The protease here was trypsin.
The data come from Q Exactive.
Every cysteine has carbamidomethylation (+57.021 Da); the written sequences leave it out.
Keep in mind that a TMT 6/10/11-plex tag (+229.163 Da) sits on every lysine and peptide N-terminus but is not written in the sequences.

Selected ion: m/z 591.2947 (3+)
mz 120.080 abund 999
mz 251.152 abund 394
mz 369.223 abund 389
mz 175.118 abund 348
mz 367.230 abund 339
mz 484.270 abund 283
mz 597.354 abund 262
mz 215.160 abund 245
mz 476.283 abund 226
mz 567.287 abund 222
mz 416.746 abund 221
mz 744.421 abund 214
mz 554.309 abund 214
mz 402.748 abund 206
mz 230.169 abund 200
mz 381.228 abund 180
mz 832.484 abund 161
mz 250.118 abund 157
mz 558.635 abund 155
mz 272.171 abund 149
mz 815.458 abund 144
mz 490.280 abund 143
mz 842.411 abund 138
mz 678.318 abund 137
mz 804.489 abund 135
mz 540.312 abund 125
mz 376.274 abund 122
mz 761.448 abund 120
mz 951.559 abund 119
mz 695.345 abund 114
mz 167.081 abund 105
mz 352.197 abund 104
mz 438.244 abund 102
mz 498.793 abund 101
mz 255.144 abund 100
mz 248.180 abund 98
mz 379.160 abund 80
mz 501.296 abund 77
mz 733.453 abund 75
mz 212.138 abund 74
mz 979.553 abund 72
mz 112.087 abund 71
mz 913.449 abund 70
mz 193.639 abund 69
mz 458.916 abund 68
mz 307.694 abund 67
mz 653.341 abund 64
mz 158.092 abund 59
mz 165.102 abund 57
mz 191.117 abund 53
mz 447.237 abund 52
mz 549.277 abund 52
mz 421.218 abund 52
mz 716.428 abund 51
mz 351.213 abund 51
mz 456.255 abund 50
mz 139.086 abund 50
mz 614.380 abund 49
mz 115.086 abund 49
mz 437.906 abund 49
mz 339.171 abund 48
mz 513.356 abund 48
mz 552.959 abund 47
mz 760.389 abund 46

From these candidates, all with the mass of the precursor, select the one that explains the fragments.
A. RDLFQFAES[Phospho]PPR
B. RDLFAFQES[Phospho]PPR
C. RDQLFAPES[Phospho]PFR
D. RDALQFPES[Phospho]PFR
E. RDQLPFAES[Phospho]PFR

RDLFAFQES[Phospho]PPR, option B.

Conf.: near certain
Interpreted peaks: immonium R-NH3 (112.087) | immonium F (120.080) | y1-NH3 (158.092) | y1 (175.118) | b1 2+ (193.639) | intact tag (230.169) | b2 2+ (251.152) | y2-NH3 (255.144) | y2 (272.171) | b3 2+ (307.694) | y3-H2O (351.213) | y3-NH3 (352.197) | y3 (369.223) | b4 2+ (381.228) | b5 2+ (416.746) | y4-H3PO4 (438.244) | b2-NH3 (484.270) | b6 2+ (490.280) | b2 (501.296) | b7 2+ (554.309) | p-H3PO4 3+ (558.635) | y5-H3PO4 (567.287) | b3-NH3 (597.354) | b3 (614.380) | b9-H3PO4 2+ (653.341) | y6-H3PO4 (695.345) | a4 (733.453) | b4-NH3 (744.421) | b4 (761.448) | a5 (804.489) | b5-NH3 (815.458) | b5 (832.484) | y7-H3PO4 (842.411) | y8-H3PO4 (913.449) | a6 (951.559) | b6 (979.553)